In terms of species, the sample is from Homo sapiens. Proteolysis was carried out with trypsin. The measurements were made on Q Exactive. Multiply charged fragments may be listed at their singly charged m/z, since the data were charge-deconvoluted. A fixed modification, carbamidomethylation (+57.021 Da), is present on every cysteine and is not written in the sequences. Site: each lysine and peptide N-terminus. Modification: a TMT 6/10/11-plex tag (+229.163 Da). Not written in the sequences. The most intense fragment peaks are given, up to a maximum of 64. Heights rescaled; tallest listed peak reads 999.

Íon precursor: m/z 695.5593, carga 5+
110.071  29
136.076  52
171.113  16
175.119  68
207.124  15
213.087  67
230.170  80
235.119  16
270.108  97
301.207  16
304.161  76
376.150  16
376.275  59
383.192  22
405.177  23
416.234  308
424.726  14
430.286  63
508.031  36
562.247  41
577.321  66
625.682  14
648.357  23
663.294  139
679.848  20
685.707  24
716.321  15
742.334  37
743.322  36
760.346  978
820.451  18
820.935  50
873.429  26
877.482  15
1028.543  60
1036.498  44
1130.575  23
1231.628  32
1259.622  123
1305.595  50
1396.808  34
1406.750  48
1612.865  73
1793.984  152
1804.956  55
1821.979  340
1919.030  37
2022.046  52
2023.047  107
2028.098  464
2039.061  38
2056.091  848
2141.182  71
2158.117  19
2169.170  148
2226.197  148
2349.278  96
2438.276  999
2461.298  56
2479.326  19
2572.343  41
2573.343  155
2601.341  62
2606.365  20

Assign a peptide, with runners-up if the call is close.
ADFREPNAEVPRPIPHIGPDYIPTEEER, 99%

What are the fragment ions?
ion	m/z
imm. H	110.071
imm. Y	136.076
int IG	171.113
y1	175.119
int PH-CO	207.124
int PD	213.087
whole tag	230.170
int PH	235.119
int GPD	270.108
b1	301.207
y2	304.161
int PDY	376.150
int IGPD	383.192
b2	416.234
b5 2+	424.726
y4	562.247
y5	663.294
b10 2+	679.848
y6-H2O	742.334
y6-NH3	743.322
y6	760.346
y7	873.429
b16 2+	1028.543
y8	1036.498
b8	1130.575
a9	1231.628
b9	1259.622
y11	1305.595
a14	1793.984
b14-NH3	1804.956
b14	1821.979
b15	1919.030
a16	2028.098
b16-NH3	2039.061
b16	2056.091
a17	2141.182
b17	2169.170
b18	2226.197
b20	2438.276
a21	2573.343
b21	2601.341

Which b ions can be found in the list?
b1, b2, b5, b8, b9, b10, b14, b15, b16, b17, b18, b20 and b21.